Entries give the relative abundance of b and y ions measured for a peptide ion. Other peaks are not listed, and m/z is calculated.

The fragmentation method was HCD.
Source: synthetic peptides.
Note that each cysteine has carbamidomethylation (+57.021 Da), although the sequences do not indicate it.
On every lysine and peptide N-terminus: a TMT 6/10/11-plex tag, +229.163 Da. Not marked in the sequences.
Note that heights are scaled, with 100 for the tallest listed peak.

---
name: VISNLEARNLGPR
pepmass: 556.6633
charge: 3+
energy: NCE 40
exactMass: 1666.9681
peakList:
  175.119: 52  # y1
  272.172: 11  # y2
  329.193: 26  # y3
  329.239: 51  # b1
  356.714: 4  # y6^2
  392.233: 100  # y7^2
  442.277: 12  # y4
  442.323: 32  # b2
  456.754: 3  # y8^2
  513.296: 6  # y9^2
  529.355: 35  # b3
  556.320: 67  # y5
  556.835: 30  # b8^2
  570.318: 5  # y10^2
  613.856: 33  # b9^2
  643.398: 100  # b4
  670.376: 42  # y12^2
  698.909: 31  # b11^2
  712.421: 1  # y6
  747.435: 15  # b12^2
  783.458: 5  # y7
  885.524: 26  # b6
  912.501: 2  # y8
  956.561: 14  # b7
  1139.628: 2  # y10
  1226.660: 4  # y11
  1339.744: 2  # y12

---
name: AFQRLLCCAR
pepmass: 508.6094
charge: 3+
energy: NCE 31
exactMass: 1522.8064
peakList:
  175.119: 75  # y1
  301.207: 50  # b1
  366.721: 75  # b4^2
  448.276: 50  # b2
  479.805: 50  # b6^2
  559.821: 50  # b7^2
  566.217: 100  # y4
  639.836: 75  # b8^2
  675.355: 75  # b9^2
  679.301: 75  # y5
  792.385: 75  # y6

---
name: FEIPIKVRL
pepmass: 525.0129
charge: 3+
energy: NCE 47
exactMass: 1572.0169
peakList:
  132.102: 1  # y1
  288.203: 6  # y2
  372.768: 2  # y4^2
  377.239: 36  # b1
  387.271: 6  # y3
  477.837: 21  # y6^2
  506.281: 100  # b2
  534.379: 2  # y7^2
  593.884: 12  # b6^2
  598.900: 1  # y8^2
  619.365: 41  # b3
  643.418: 4  # b7^2
  716.418: 4  # b4
  744.529: 3  # y4
  829.502: 4  # b5
  857.613: 1  # y5
  954.666: 18  # y6
  1067.750: 2  # y7
  1196.793: 2  # y8

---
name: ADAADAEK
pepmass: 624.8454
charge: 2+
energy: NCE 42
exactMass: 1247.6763
peakList:
  301.207: 21  # b1
  376.276: 69  # y1
  416.234: 81  # b2
  417.232: 9  # y6^2
  487.271: 32  # b3
  505.318: 25  # y2
  558.308: 20  # b4
  576.355: 67  # y3
  673.335: 100  # b5
  691.382: 19  # y4
  744.373: 27  # b6
  762.419: 11  # y5
  833.457: 28  # y6
  873.415: 20  # b7
  948.484: 11  # y7

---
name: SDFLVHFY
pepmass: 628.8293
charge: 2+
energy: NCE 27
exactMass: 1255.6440
peakList:
  182.081: 1  # y1
  329.150: 11  # y2
  432.229: 5  # b2
  464.758: 100  # b6^2
  466.208: 23  # y3
  538.292: 48  # b7^2
  565.277: 2  # y4
  579.298: 3  # b3
  692.382: 20  # b4
  791.450: 88  # b5
  825.429: 2  # y6
  928.509: 15  # b6